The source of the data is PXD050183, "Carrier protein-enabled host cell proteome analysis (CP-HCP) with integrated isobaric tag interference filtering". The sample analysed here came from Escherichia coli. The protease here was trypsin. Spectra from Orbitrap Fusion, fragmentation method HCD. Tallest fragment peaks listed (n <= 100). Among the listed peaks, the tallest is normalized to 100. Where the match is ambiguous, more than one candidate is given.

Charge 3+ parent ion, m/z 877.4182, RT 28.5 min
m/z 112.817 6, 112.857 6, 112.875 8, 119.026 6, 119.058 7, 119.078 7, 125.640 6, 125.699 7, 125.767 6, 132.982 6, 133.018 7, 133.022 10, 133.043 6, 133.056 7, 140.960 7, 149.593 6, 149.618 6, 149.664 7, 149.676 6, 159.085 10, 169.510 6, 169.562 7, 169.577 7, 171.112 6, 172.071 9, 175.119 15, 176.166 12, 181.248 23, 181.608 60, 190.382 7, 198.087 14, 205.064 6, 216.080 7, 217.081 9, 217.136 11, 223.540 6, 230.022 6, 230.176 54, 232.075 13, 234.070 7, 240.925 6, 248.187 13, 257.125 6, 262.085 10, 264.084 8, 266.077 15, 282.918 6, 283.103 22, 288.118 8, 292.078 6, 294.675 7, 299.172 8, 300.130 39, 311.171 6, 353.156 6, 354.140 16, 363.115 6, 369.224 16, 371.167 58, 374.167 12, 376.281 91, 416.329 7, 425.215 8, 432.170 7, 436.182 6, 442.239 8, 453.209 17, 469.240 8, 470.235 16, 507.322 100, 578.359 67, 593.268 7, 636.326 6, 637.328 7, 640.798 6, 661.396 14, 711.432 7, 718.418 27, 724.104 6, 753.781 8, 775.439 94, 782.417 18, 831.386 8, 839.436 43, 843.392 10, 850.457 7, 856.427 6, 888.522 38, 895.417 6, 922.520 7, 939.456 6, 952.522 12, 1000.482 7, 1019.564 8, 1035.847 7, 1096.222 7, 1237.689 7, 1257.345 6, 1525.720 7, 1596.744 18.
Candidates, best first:
#1 NGQAVGTNTIGSSEAC[+57.0215]MLGGM[+15.9949]AMK[+229.1629] (confidence 90%)
Chemical formula: C102[13C]4H181N30[15N]O38S4
Precursor error: +5.9 ppm
Share of listed intensity explained: 53%
Backbone bonds with an ion: 11 of 23
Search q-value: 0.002
Order not fixed by the main ion series: N1-G2, G6-T9, I10-M17, G20-M21
Peak annotations: y2 = 507.32 | y6-CH4SO = 775.44 | y1 = 376.28 | y3 = 578.36 | b4 = 371.17 | y6 = 839.44 | b3 = 300.13 | y7-CH4SO = 888.52 | y5-CH4SO = 718.42 | b3-NH3 = 283.10 | y5 = 782.42 | b5-NH3 = 453.21 | b4-NH3 = 354.14 | b5 = 470.24 | y4-CH4SO = 661.40 | y7 = 952.52 | int. GTNT = 374.17 | b9 = 843.39 | int. GGM[+15.9949] = 262.09 | b2 = 172.07 | y8-CH4SO = 1019.56 | int. SEA = 288.12 | int. QAV = 299.17 | b4-H2O = 353.16 | int. GQA = 257.13 | b10-NH3 = 939.46 | immonium C(cam) = 133.04 | int. AC[+57.0215]M = 363.12